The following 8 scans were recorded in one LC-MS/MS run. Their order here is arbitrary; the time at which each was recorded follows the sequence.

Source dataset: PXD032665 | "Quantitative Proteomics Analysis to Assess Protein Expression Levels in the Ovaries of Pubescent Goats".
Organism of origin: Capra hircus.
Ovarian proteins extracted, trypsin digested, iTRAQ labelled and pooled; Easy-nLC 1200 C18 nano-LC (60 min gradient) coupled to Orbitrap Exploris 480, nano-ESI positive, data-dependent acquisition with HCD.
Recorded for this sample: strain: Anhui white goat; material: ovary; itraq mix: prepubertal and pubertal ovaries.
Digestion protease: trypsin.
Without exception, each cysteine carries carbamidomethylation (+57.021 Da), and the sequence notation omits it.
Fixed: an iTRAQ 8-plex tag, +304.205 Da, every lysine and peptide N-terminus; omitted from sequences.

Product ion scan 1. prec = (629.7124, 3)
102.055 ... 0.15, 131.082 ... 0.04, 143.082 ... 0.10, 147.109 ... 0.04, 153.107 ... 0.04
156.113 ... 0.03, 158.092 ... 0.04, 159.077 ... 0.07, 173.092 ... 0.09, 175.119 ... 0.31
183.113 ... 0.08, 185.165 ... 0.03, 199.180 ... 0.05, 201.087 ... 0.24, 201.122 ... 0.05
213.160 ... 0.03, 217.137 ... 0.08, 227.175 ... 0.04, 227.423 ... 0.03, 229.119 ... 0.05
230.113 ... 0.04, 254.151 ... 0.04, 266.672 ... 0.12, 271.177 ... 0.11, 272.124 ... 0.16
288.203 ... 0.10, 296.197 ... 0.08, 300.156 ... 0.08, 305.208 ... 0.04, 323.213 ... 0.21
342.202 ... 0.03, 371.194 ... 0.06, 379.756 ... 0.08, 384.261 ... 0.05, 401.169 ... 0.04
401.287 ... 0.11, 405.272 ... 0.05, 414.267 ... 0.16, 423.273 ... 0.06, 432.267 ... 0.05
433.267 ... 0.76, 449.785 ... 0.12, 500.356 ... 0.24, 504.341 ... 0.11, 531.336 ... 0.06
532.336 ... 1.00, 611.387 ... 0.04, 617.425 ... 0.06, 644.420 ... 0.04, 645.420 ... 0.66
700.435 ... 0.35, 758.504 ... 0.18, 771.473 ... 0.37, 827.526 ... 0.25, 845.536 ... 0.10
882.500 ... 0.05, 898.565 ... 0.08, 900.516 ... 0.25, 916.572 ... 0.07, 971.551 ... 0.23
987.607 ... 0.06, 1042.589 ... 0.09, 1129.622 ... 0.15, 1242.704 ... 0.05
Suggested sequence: QVLLSAAEAAEVILR - 0.99
Assignments: 102.06 imm E, 131.08 int SA-CO, 143.08 int AA, 158.09 y1-NH3, 159.08 int SA, 173.09 int AE-CO, 175.12 y1, 183.11 int LS-H2O, 185.17 int VL-CO, 199.18 int LL-CO, 201.09 int AE, 201.12 int LS, 213.16 int VL, 227.18 int LL, 229.12 int EV, 230.11 int SAA, 271.18 y2-NH3, 272.12 int AAE, 288.20 y2, 300.16 int AEV, 342.20 int EVI, 371.19 int AAEV, 384.26 y3-NH3, 401.17 int EAAE, 401.29 y3, 405.27 a1, 433.27 b1, 500.36 y4, 504.34 a2, 532.34 b2, 611.39 y5-H2O, 617.43 a3, 645.42 b3, 700.44 y6, 758.50 b4, 771.47 y7, 827.53 b5-H2O, 845.54 b5, 882.50 y8-H2O, 898.57 b6-H2O, 900.52 y8, 916.57 b6, 971.55 y9, 987.61 b7, 1042.59 y10, 1129.62 y11, 1242.70 y12
Recorded at 60.0 min

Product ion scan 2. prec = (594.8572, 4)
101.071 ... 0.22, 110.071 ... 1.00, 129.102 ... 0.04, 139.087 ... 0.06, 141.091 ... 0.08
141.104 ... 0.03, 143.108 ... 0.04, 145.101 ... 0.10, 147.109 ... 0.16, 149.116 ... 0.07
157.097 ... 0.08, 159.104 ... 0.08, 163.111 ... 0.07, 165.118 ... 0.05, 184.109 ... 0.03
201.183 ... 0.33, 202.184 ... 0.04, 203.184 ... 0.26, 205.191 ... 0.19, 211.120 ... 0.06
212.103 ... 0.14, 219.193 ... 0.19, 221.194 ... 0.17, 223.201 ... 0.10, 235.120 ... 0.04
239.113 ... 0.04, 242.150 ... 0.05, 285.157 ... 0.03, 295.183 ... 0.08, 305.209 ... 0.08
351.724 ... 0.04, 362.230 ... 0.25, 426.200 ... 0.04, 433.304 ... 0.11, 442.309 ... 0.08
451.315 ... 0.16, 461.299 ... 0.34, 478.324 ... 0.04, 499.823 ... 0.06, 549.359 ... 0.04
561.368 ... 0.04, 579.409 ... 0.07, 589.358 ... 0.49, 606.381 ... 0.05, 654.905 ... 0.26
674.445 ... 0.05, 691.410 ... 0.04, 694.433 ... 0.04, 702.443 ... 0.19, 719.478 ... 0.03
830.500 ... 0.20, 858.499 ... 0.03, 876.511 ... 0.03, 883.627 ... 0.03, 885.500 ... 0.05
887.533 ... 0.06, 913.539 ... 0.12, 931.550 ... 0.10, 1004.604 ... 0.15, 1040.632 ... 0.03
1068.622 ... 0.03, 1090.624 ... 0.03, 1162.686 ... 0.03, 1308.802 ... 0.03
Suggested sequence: GVQLQTHPNVDKK - 0.99
Assignments: 101.07 imm Q, 110.07 imm H, 184.11 int PN-CO, 211.12 int TH-CO, 212.10 int PN, 235.12 int HP, 239.11 int TH, 242.15 int QL, 305.21 intact tag, 362.23 b1, 433.30 a2, 442.31 y2²⁺, 451.32 y1, 461.30 b2, 499.82 y3²⁺, 549.36 y4²⁺, 561.37 a3, 589.36 b3, 606.38 y5²⁺, 654.91 y6²⁺, 674.45 a4, 702.44 b4, 830.50 b5, 858.50 int PNVDK, 883.63 y2, 913.54 b6-H2O, 931.55 b6, 1068.62 b7, 1308.80 y6
Recorded at 27.7 min

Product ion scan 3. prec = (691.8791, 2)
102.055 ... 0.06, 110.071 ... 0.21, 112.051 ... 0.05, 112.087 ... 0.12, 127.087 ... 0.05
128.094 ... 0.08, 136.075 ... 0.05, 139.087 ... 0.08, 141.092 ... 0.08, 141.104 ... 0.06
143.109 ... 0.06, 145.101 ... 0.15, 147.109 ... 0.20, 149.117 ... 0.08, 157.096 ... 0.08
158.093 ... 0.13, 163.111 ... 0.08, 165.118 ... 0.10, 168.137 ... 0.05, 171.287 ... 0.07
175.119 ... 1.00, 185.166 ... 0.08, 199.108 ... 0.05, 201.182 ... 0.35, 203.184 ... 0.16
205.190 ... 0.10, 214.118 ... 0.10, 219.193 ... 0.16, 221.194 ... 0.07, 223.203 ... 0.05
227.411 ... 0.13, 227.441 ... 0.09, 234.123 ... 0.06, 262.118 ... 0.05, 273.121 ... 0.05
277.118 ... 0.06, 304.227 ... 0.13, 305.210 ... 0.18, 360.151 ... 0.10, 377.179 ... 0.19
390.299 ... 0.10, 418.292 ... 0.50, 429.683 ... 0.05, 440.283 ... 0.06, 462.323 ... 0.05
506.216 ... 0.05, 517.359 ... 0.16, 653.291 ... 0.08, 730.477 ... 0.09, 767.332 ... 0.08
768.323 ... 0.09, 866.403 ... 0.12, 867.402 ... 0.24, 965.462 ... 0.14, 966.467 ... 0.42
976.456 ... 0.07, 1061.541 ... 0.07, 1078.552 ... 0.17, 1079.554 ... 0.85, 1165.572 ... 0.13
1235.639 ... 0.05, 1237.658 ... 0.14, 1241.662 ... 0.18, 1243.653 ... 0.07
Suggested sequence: LVVNFESDR - 0.99
Assignments: 102.06 imm E, 112.09 imm R-NH3, 158.09 y1-NH3, 175.12 y1, 273.12 y2-NH3, 305.21 intact tag, 360.15 y3-NH3, 377.18 y3, 390.30 a1, 418.29 b1, 506.22 y4, 517.36 b2, 653.29 y5, 730.48 b4, 767.33 y6, 866.40 y7, 965.46 y8
Recorded at 42.7 min

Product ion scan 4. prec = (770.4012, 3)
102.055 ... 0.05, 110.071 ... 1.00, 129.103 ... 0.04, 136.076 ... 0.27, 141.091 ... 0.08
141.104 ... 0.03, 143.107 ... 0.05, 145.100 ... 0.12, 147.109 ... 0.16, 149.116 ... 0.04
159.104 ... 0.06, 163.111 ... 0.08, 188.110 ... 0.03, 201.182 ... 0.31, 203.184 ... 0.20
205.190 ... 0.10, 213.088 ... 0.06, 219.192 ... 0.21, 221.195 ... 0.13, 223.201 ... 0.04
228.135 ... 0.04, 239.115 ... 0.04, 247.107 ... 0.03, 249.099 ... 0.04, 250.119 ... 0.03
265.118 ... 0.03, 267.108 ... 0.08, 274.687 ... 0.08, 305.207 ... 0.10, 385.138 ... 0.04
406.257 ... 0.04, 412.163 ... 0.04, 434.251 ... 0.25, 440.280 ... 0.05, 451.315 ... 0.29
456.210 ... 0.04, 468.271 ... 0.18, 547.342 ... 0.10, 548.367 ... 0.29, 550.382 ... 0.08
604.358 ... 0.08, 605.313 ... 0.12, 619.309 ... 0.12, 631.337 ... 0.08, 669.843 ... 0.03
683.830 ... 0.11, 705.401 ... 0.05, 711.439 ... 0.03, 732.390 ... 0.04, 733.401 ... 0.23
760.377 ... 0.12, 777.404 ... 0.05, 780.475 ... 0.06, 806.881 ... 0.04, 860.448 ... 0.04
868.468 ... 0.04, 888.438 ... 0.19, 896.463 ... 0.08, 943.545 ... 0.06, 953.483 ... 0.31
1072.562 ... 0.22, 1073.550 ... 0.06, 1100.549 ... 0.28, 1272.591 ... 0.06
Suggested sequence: ELGEYGFHEYTEVK - 0.99
Assignments: 102.06 imm E, 110.07 imm H, 136.08 imm Y, 239.12 int HE-CO, 247.11 int YT-H2O, 249.10 int HE-H2O, 265.12 int YT, 267.11 int HE, 406.26 a1, 434.25 b1, 451.32 y1, 547.34 b2, 550.38 y2, 604.36 b3, 605.31 y7²⁺, 619.31 b8²⁺, 669.84 y8-H2O²⁺, 683.83 b9²⁺, 705.40 a4, 733.40 b4, 780.48 y4, 806.88 b11-H2O²⁺, 868.47 a5, 896.46 b5, 943.55 y5, 953.48 b6, 1072.56 y6, 1100.55 b7
Recorded at 40.7 min

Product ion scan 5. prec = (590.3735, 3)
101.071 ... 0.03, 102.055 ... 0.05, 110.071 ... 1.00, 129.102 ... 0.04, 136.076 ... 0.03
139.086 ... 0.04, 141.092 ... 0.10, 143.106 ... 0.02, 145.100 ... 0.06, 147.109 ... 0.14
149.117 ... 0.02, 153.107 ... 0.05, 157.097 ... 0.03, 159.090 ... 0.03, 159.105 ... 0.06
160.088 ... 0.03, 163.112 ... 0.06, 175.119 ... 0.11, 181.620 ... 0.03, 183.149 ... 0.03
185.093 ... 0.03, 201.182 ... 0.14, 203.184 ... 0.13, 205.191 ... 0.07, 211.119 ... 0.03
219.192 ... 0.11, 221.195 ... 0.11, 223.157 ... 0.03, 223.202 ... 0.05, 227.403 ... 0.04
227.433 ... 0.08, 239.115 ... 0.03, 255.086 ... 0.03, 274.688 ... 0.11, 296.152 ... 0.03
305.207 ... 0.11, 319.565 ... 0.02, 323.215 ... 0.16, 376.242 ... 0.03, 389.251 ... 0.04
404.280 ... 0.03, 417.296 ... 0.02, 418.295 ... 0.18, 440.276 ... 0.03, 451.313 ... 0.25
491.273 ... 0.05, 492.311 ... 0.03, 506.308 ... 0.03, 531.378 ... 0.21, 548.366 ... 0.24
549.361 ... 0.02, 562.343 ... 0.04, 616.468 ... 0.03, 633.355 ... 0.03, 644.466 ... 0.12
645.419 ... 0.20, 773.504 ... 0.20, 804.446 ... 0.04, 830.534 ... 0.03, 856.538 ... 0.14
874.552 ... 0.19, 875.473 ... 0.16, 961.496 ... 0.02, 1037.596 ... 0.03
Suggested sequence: LLLETHLPPK - 0.99
Assignments: 102.06 imm E, 110.07 imm H, 274.69 y2²⁺, 323.22 y3²⁺, 418.30 b1, 451.31 y1, 506.31 b6²⁺, 531.38 b2, 548.37 y2, 616.47 a3, 644.47 b3, 645.42 y3, 773.50 b4, 856.54 b5-H2O, 874.55 b5
Recorded at 43.8 min

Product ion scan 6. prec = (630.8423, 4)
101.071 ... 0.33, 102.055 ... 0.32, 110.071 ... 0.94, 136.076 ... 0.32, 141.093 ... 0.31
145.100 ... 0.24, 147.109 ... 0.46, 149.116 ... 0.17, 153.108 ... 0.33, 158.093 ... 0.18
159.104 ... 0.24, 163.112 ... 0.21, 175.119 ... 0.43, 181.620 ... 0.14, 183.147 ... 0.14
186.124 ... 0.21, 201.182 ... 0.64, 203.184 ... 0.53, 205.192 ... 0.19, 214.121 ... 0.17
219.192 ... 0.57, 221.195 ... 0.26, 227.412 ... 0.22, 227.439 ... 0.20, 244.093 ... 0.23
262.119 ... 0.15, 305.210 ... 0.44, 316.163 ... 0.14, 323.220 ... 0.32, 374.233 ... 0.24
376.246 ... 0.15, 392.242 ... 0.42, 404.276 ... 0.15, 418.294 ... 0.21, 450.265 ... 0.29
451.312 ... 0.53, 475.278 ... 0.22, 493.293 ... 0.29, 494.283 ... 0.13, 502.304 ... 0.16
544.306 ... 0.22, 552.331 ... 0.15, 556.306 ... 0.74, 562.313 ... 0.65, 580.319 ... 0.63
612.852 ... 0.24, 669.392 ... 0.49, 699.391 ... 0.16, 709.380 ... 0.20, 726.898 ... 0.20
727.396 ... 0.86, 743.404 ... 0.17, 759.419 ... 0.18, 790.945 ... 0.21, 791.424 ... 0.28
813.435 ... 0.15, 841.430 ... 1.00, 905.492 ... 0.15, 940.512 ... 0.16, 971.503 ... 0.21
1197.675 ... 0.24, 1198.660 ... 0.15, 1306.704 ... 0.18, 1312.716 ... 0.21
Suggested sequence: STSFNVQDLLPDREYK - 0.99
Assignments: 101.07 imm Q, 102.06 imm E, 136.08 imm Y, 305.21 intact tag, 392.24 b1, 450.27 y4²⁺, 451.31 y1, 475.28 b2-H2O, 493.29 b2, 552.33 a3, 556.31 y6²⁺, 562.31 b3-H2O, 580.32 b3, 612.85 y7²⁺, 669.39 y8²⁺, 709.38 b4-H2O, 726.90 y9²⁺, 727.40 b4, 790.95 y10²⁺, 813.44 a5, 841.43 b5, 940.51 b6
Recorded at 47.5 min

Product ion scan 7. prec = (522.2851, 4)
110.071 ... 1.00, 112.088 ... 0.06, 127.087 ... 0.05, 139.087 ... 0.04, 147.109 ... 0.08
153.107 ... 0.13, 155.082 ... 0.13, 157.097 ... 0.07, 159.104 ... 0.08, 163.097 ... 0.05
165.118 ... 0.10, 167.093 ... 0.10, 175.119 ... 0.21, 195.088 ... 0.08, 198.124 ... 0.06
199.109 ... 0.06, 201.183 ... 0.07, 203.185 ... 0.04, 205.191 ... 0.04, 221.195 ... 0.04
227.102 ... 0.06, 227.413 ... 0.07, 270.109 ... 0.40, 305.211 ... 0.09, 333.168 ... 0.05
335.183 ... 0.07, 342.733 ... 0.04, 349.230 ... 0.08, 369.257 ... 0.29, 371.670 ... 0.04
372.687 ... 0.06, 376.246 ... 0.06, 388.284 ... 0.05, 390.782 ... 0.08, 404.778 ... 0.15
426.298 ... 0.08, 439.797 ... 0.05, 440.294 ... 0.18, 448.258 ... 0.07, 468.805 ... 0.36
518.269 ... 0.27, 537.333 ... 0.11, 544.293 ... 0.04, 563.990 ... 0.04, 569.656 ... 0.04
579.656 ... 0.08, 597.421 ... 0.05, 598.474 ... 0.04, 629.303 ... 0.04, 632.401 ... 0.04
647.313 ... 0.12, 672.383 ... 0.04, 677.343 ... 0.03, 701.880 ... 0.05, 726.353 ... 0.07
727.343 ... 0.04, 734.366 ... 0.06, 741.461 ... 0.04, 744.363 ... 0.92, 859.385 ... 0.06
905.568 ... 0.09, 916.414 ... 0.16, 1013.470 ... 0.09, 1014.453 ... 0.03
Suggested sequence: KAAGHPGDPESQQR - 0.99
Assignments: 110.07 imm H, 112.09 imm R-NH3, 127.09 int PG-CO, 155.08 int PG, 167.09 int GH-CO, 175.12 y1, 195.09 int GH, 199.11 int PE-CO, 227.10 int PE, 270.11 int PGD, 305.21 intact tag, 369.26 b1²⁺, 372.69 y6²⁺, 404.78 b2²⁺, 440.29 b3²⁺, 448.26 b8³⁺, 468.81 b4²⁺, 518.27 y4, 537.33 b5²⁺, 629.30 y5-H2O, 647.31 y5, 726.35 y6-H2O, 727.34 y6-NH3, 744.36 y6, 859.39 y7, 916.41 y8, 1013.47 y9
Recorded at 17.4 min

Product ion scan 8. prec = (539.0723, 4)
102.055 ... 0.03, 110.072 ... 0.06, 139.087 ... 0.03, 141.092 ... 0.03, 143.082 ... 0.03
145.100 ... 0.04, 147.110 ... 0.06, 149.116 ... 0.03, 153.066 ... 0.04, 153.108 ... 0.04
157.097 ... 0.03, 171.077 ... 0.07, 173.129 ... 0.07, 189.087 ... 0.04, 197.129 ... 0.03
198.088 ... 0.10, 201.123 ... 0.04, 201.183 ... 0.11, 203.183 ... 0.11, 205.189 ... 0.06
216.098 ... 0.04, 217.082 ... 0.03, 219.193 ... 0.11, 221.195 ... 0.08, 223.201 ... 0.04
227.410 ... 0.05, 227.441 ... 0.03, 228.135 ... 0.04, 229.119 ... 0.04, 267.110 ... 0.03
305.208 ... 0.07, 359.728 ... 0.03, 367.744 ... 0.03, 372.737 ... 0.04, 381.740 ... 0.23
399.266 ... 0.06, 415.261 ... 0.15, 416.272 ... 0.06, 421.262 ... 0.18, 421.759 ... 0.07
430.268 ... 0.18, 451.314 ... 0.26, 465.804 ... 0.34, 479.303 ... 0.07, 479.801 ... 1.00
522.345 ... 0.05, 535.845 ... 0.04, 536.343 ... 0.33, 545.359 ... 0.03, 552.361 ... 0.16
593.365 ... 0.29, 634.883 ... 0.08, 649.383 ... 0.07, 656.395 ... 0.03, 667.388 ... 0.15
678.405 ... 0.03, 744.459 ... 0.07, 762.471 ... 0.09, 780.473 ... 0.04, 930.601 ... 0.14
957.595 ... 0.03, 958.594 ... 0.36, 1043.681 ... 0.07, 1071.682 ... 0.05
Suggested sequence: RLTSPVINTSLDTK - 0.99
Assignments: 171.08 int TS-H2O, 173.13 int SL-CO, 189.09 int TS, 197.13 int PV, 198.09 int NT-H2O, 201.12 int SL, 216.10 int NT, 217.08 int DT, 228.14 int IN, 229.12 int LD, 305.21 intact tag, 372.74 b4-H2O²⁺, 381.74 b4²⁺, 421.26 b5-H2O²⁺, 421.76 b5-NH3²⁺, 430.27 b5²⁺, 451.31 y1, 479.80 b6²⁺, 536.34 b7²⁺, 552.36 y2, 593.37 b8²⁺, 634.88 b9-H2O²⁺, 649.38 y3-H2O, 667.39 y3, 678.41 b10-H2O²⁺, 744.46 b4-H2O, 762.47 b4, 780.47 y4, 930.60 a6, 958.59 b6, 1043.68 a7, 1071.68 b7
Recorded at 37.5 min